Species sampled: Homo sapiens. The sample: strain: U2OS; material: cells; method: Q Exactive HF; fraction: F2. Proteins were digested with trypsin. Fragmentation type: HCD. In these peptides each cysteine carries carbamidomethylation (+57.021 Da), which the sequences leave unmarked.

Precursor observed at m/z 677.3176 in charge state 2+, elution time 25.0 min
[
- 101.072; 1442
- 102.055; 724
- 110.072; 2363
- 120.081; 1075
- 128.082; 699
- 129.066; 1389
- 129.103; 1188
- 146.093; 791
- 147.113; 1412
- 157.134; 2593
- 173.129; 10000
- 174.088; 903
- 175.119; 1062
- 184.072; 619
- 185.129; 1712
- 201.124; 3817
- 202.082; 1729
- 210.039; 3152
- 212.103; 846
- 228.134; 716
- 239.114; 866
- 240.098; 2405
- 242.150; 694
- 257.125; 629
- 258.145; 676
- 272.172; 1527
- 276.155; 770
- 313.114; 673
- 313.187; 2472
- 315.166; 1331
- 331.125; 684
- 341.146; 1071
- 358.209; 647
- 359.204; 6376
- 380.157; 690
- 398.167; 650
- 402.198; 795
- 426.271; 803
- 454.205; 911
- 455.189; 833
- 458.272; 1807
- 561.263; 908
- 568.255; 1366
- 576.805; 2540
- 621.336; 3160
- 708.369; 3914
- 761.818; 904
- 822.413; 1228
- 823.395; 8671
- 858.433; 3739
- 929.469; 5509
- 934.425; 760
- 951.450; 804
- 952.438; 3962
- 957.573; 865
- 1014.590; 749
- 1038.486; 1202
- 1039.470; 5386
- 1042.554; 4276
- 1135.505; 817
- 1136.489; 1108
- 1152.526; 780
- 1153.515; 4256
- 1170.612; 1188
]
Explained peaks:
y1: 175.119
y2: 272.172
y3: 359.204
y4: 458.272
y5: 621.336
y6: 708.369
y7: 823.395
y8: 952.438
y9: 1039.470
y10: 1153.515
b2: 201.124
b3: 315.166
b4: 402.198
y8-H2O: 934.425
y10-H2O: 1135.505
y10-NH3: 1136.489
y10-H2O 2+: 568.255
a2: 173.129
int. NS-CO: 174.088
int. NS-H2O: 184.072
int. NS: 202.082
int. LN: 228.134
int. NSE-H2O: 313.114
int. NSE: 331.125
immonium E: 102.055
Assignment: SLNSEN[Deamidated]SYVSPR (confidence 99%)
Calculated mass: 1352.6208 Da
Precursor mass error: -0.1 ppm
Share of listed intensity explained: 54%
Cleavages seen: 10 of 11
Organism: Homo sapiens
Neutral mass: 1352.621 Da